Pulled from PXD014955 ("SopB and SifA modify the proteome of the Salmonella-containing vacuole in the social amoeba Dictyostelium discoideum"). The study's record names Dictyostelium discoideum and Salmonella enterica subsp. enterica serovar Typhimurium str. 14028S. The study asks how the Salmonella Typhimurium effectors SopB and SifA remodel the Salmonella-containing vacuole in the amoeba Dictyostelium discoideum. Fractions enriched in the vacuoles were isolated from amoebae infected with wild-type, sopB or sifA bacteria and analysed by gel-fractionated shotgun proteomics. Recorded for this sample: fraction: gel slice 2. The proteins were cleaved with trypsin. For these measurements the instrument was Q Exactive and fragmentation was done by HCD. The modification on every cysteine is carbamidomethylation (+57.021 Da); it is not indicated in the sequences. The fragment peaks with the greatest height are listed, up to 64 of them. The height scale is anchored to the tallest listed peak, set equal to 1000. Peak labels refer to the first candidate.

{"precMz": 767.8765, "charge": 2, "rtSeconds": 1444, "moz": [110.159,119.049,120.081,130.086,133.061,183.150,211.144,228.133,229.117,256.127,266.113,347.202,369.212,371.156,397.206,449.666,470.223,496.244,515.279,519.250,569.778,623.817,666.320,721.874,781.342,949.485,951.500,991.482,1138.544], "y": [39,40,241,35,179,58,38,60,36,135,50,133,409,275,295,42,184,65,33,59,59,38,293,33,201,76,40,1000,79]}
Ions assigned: y(3) at 347.202; y(5) at 519.250; y(6) at 666.320; y(7) at 781.342; y(9) at 991.482; y(9)++ at 496.244; y(10) at 1138.544; y(10)++ at 569.778; b(4) at 397.206; b(3)-H2O at 266.113; a(3) at 256.127; a(4) at 369.212; int PI-CO at 183.150; int PI at 211.144; int ID at 229.117; immonium F at 120.081
Leading candidate: [Gln->pyro-Glu]-QTALFPIDFGDATR, 90%
Mods: cyclisation to pyroglutamate on the N-terminus
Molecular formula: C70H103N17O22
Theoretical neutral mass: 1533.7464 Da
Precursor mass error: -5.2 ppm
Matched intensity: 75%
Backbone bonds with an ion: 6 of 13
Order not fixed by the main ion series: Q1-L4, P6-I7, G10-D11, A12-R14